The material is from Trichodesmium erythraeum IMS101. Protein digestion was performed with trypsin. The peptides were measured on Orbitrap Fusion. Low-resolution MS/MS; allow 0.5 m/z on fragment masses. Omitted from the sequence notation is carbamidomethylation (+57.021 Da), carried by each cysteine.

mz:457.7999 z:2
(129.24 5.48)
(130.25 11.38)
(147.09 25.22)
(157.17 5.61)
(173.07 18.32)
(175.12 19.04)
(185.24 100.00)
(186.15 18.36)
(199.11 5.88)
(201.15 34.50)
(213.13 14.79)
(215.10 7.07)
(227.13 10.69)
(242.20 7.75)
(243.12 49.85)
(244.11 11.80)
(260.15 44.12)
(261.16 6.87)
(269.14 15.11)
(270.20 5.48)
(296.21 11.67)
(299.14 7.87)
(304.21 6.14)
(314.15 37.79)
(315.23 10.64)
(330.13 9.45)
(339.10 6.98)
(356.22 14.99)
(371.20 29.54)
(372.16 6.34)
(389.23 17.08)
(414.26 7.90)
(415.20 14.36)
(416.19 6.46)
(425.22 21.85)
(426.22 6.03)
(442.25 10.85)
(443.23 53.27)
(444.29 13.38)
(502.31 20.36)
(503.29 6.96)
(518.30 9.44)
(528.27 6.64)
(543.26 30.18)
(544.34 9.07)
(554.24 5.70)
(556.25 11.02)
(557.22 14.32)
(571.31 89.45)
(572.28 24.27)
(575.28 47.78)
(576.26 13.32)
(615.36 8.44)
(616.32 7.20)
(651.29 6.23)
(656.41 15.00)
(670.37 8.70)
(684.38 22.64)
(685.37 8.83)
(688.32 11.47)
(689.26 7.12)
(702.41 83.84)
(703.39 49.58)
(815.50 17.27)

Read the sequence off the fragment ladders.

Given a precursor m/z of 457.7999 and a charge of 2+, the neutral mass equals 913.585 Da.

From a start of water plus a proton (19.018), the y ions read from the C-terminal end:
y1 147.09: +128.07 = K/Q
y2 260.15: +113.06 = L/I
y3 389.23: +129.08 = E
y4 502.31: +113.08 = L/I
y5 615.36: +113.05 = L/I
y6 702.41: +87.05 = S
y7 815.50: +113.09 = L/I
Last y ion to MH+: 99.09 = V

The match is the peptide VISLLEIK. Its calculated mass is 913.585 Da. Telling L from I or K from Q takes more than these masses.

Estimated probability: 0.99
Peak identities:
mz,ion
147.09,y(1)
185.24,a(2)
213.13,b(2)
242.20,y(2)-H2O
243.12,y(2)-NH3 or y(4)-H2O++
260.15,y(2)
299.14,y(5)-H2O++
371.20,y(3)-H2O
389.23,y(3)
502.31,y(4)
503.29,y(4) iso1
615.36,y(5)
684.38,y(6)-H2O
702.41,y(6)
703.39,y(6) iso1
815.50,y(7)